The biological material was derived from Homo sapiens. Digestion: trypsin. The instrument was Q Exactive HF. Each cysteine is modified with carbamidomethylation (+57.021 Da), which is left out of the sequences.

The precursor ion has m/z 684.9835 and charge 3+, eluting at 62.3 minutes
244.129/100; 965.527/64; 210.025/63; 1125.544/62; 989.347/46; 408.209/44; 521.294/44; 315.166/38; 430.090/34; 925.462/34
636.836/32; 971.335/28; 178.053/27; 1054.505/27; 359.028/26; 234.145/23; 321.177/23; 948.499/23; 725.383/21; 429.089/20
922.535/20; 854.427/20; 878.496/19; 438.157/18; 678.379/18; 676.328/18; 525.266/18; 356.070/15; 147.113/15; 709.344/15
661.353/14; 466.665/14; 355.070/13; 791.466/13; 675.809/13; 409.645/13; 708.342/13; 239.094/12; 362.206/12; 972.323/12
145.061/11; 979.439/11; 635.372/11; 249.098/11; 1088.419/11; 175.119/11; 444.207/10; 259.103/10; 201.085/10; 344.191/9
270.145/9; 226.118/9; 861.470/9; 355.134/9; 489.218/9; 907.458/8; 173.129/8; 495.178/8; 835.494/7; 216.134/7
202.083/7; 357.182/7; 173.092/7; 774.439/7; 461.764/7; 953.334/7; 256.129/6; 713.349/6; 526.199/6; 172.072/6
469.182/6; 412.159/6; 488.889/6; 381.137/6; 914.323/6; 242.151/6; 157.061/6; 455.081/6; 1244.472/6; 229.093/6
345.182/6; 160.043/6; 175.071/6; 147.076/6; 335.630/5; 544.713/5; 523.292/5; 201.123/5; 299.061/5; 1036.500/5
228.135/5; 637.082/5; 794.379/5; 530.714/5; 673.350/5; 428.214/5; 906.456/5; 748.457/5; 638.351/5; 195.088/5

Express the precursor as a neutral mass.
2051.929 Da, i.e. (m/z − 1.00728) × 3.

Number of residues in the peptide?
Peptide length = 25 residues.

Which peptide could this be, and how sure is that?
  SGGGGGGGGCGGGGGVSSLR(+0.98)ISSSK 90%

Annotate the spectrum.
y1 (147.113); y2 (234.145); y3 (321.177); y4 (408.209); y5 (521.294); y6 (678.379); y7 (791.466); y8 (878.496); y9 (965.527); b2 (145.061); b3 (202.083); b4 (259.103); b15 (989.347); b16 (1088.419); y2-H2O (216.134); y6-NH3 (661.353); y7-NH3 (774.439); y8-NH3 (861.470); y9-NH3 (948.499); b6-H2O (355.134); b7-H2O (412.159); b8-H2O (469.182); b9-H2O (526.199); b14-H2O (914.323); b15-H2O (971.335); b18-H2O (1244.472); GGG internal (172.072); GVS-H2O internal (226.118); GGGG internal (229.093); GVS internal (244.129)

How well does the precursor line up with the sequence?
The expected m/z is 684.9836, making the error -0.2 ppm.

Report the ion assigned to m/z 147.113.
m/z 147.113 represents y1, namely the last residue (K), charge 1+.

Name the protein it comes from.
Keratin, type I cytoskeletal 10 (KRT10, P13645), residues 16 to 40.

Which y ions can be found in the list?
y1, y2, y3, y4, y5, y6, y7, y8 and y9.